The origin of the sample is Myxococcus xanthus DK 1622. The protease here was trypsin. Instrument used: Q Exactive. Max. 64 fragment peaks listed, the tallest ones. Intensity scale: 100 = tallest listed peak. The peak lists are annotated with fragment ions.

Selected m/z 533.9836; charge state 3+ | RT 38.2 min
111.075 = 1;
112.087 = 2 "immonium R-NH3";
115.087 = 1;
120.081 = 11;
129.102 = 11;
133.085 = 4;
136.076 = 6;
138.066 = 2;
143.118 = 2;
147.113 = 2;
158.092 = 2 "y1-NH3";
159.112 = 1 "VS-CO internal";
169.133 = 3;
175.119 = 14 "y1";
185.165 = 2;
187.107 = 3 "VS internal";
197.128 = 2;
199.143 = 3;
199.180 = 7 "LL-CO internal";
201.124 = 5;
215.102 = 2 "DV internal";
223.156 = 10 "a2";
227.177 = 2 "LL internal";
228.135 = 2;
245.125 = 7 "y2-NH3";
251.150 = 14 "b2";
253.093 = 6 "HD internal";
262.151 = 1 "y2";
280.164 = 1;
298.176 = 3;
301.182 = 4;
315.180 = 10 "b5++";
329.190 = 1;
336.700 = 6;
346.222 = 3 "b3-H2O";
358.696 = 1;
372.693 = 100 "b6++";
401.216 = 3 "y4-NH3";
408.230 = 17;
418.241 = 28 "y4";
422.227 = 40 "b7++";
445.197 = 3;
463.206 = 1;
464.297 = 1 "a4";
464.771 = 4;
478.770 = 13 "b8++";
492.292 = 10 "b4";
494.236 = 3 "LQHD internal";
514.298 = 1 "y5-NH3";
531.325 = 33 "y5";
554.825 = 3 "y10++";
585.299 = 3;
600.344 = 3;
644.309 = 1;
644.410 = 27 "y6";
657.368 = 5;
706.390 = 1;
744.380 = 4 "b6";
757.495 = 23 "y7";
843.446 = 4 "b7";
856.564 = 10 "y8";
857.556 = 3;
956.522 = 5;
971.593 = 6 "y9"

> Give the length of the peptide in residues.
14 amino acid residues.

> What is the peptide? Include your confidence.
  HLLQHDVLILGVSR: almost certain